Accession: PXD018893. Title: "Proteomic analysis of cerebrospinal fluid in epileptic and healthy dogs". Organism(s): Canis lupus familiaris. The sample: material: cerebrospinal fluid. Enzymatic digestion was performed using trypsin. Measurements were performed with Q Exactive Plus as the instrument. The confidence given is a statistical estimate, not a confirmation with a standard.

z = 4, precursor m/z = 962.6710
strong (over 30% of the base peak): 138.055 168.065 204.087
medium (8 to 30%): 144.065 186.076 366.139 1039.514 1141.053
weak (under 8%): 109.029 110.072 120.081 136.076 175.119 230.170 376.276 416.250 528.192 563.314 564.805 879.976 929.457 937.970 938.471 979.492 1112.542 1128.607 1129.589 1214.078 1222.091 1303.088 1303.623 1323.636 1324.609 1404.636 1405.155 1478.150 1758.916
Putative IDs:
1. [+229.1629]-WFTSGLASN[+1971.7189]SSWFR at M+1 (0.90)
Modified residues: a TMT 6/10/11-plex tag on the N-terminus and an N-glycan of composition HexNAc5Hex5Fuc1 on N9
Elemental formula: C161[13C]4H249N26[15N]O77
Theoretical neutral mass: 3845.6503 Da
Explained intensity: 90%
Bond coverage: 3 of 13
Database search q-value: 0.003
Residues whose order the peaks leave open: T3-F13
What each peak is: 175.12 y(1) +R | 416.25 b(1) +[+229.1629]-W | 563.31 b(2) +F | 138.06 HexNAc fragment | 144.07 HexNAc fragment | 168.07 HexNAc-2H2O | 186.08 HexNAc-H2O | 204.09 HexNAc | 366.14 HexHexNAc | 528.19 Hex2HexNAc | 937.97 Y0++ | 1039.51 Y1++ | 1112.54 Y1+Fuc++ | 1141.05 Y2++ | 1214.08 Y2+Fuc++ | 1222.09 Y3++ | 1303.09 Y4++ | 120.08 Imm-F | 230.17 tag ion | 938.47 Y0++ M+1